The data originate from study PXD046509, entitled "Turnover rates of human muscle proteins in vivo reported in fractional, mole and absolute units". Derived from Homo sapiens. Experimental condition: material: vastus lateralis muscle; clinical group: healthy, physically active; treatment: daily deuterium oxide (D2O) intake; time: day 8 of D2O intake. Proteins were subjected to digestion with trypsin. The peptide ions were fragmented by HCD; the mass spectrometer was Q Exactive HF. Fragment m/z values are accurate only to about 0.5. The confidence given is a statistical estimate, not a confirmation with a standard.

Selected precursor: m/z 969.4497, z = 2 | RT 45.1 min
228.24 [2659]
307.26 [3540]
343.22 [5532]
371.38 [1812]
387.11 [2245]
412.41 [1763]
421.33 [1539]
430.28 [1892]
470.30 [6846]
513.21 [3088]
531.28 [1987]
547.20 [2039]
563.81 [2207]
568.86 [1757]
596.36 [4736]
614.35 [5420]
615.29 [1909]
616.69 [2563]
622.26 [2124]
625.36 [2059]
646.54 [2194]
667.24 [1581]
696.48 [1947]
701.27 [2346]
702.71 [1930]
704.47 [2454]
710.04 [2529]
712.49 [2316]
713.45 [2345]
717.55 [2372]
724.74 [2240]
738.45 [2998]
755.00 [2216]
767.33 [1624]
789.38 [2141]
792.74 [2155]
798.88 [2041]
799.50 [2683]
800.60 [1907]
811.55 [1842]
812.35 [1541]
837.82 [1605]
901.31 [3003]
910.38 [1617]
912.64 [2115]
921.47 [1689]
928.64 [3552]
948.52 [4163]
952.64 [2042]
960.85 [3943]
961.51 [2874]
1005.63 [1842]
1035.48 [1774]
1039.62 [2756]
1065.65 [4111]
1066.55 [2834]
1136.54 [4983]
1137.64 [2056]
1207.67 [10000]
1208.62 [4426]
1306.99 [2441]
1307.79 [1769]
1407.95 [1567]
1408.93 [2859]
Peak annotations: 1207.67 y10, 470.30 y3, 343.22 b3, 614.35 b6-H2O, 1136.54 y9, 1208.62 y10 iso1, 1065.65 y8, 960.85 parent-H2O^2+, 928.64 y7, 307.26 y2, 1066.55 y8 iso1, 799.50 y6, 228.24 b2, 704.47 y12^2+, 713.45 b7-H2O, 712.49 y5, 755.00 y13^2+, 912.64 y16^2+, 1137.64 y9 iso1, 531.28 b5, 615.29 b6-H2O iso1, 430.28 b4, 568.86 y9^2+
Candidates: {"[+43.0058]-ALDSTTVAAHESEIYC[+57.0215]K": 0.90}
PTMs: carbamylation on the N-terminus and carbamidomethylation on C16; Elemental formula: C81H128N22O31S; Precursor error: +0.6 ppm; Intensity explained: 47%; Cleavages seen: 13 of 16; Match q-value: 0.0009; Neutral mass: 1936.885 Da; Order not shown by the fragments: T6-V7, E13-I14, C16-K17